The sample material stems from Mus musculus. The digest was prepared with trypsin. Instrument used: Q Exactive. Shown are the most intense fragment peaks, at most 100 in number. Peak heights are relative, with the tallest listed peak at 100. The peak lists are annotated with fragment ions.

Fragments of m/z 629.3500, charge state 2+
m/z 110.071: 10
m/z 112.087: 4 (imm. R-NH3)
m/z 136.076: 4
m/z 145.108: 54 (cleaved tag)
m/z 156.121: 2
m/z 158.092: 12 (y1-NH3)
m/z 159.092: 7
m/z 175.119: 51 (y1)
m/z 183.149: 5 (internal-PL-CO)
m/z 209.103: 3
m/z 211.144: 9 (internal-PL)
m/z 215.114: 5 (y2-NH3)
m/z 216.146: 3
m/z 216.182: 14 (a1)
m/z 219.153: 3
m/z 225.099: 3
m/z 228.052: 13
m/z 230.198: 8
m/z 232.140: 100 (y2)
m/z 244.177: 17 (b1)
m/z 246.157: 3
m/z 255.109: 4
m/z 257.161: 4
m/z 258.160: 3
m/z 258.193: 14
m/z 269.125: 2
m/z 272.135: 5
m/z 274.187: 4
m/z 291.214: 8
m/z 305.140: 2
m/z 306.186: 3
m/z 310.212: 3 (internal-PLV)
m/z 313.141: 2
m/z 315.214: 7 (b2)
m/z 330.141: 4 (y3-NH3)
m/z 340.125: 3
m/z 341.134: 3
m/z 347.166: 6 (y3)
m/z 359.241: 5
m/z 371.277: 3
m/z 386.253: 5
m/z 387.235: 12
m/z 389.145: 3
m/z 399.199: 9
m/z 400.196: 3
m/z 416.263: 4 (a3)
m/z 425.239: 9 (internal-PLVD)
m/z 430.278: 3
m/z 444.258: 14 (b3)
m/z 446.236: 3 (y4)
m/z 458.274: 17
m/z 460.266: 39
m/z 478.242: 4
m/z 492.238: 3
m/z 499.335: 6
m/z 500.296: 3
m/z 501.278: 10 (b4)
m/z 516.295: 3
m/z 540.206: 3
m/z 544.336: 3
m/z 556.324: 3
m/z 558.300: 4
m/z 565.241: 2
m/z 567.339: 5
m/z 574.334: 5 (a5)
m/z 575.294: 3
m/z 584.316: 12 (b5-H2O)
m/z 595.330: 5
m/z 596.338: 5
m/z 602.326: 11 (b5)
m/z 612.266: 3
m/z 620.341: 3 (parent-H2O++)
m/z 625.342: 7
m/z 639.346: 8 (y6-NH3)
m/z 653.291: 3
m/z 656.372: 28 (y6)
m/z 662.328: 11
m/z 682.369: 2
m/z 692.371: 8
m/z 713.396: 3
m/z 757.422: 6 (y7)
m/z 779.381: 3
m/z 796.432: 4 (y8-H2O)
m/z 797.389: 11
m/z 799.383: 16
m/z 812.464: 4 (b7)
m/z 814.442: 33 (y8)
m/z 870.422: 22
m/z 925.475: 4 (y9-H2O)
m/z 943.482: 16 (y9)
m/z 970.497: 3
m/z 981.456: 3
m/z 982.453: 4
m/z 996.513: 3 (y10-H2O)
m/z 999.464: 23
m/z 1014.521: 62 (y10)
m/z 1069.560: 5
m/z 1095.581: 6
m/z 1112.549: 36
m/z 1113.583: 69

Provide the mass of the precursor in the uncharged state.
1256.685 Da = 2 × (m/z − 1.00728).

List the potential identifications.
(itraq4)-VAEGTPLVDGR, confident

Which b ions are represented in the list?
b1, b2, b3, b4, b5 and b7.

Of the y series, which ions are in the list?
y1, y2, y3, y4, y6, y7, y8, y9 and y10.